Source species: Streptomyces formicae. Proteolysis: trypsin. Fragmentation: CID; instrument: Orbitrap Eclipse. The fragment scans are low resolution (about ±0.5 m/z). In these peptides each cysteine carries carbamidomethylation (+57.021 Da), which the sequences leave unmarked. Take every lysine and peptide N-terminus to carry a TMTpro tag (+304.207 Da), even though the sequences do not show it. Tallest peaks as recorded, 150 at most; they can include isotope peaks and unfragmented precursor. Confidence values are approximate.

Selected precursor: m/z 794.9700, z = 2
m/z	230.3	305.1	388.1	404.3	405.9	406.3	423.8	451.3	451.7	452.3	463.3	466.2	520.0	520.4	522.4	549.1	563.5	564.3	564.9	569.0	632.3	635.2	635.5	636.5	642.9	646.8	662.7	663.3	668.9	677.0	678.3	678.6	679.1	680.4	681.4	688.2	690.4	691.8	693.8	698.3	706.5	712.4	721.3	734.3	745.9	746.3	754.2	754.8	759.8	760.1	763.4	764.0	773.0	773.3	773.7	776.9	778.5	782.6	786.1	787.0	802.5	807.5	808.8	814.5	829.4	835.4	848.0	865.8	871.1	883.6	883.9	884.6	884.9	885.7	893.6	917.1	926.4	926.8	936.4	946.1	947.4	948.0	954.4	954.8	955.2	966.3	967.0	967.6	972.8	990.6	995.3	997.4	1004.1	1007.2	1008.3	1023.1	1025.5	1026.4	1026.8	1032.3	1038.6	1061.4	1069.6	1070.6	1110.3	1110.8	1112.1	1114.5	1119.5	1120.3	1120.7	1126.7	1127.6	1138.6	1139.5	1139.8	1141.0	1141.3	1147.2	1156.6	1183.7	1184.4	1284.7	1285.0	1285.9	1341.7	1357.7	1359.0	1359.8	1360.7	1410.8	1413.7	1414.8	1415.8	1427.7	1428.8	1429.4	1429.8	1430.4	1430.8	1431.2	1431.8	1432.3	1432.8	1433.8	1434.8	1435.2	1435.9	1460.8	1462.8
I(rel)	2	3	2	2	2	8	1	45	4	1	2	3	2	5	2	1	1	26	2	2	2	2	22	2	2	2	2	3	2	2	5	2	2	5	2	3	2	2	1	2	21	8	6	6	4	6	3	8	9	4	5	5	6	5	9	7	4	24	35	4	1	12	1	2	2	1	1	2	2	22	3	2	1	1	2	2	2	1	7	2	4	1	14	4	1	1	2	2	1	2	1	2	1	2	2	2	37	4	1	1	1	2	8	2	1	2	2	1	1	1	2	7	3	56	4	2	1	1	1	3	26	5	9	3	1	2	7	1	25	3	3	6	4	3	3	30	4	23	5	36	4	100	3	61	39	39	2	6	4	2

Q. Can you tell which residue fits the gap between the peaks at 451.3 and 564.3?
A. Gap of 113.0 observed, consistent with residue mass 113.1 for leucine or isoleucine (L/I).

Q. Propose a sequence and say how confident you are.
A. TGGWTFALK
Estimated probability: 0.99
Alternatives: n/a

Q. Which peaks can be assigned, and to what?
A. 406.3 [b1+] | 451.3 [y1+] | 463.3 [b2+] | 520.4 [b3+] | 564.3 [y2+] | 635.5 [y3+] | 636.5 [y3+ M+1] | 706.5 [b4+] | 782.6 [y4+] | 786.1 [precursor-H2O++] | 807.5 [b5+] | 883.6 [y5+] | 936.4 [b6-H2O+] | 954.4 [b6+] | 1025.5 [b7+] | 1026.4 [b7+ M+1] | 1069.6 [y6+] | 1070.6 [y6+ M+1] | 1126.7 [y7+] | 1127.6 [y7+ M+1] | 1138.6 [b8+] | 1139.5 [b8+ M+1] | 1183.7 [y8+]

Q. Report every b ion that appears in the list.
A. b1, b2, b3, b4, b5, b6, b7 and b8.

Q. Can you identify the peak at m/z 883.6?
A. m/z 883.6 is y5+: the last 5 residues (TFALK), charge 1+.